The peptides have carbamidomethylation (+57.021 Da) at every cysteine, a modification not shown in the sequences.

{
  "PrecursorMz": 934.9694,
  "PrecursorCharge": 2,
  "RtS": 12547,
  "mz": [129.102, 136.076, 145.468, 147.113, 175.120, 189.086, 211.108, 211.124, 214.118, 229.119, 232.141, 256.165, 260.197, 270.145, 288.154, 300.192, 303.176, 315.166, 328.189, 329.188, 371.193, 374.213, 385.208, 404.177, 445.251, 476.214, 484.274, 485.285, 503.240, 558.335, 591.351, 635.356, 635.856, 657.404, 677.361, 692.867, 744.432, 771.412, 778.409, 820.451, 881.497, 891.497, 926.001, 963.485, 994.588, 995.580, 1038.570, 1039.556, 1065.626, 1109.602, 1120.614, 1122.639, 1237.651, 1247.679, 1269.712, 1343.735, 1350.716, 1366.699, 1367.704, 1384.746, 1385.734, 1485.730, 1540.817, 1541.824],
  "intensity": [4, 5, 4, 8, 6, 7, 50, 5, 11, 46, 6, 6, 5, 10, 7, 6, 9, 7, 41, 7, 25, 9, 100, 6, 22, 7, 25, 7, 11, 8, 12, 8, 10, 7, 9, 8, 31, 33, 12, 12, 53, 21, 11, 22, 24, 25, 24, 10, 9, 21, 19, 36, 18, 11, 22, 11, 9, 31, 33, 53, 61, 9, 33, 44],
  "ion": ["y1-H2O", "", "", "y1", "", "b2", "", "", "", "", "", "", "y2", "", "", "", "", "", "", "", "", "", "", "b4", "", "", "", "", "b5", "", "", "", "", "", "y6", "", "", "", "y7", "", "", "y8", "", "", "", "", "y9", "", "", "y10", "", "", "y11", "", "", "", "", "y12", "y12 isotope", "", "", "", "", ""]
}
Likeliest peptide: TSTNVEQAFLTMASQIK
Confidence: 0.90
Modifications: none
Elemental formula: C80H133N21O28S
Calculated mass: 1867.9350 Da
Precursor error: -5.7 ppm
Cleavages seen: 11 of 16

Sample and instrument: Experimental condition: organism: Thalassiosira pseudonana; strain: CCMP1335; material: whole cells; treatment: zinc added (no cobalt); time: log phase; medium: EDTA-buffered trace metal seawater medium. Enzyme used for proteolysis: trypsin. Note that the instrument was Q Exactive.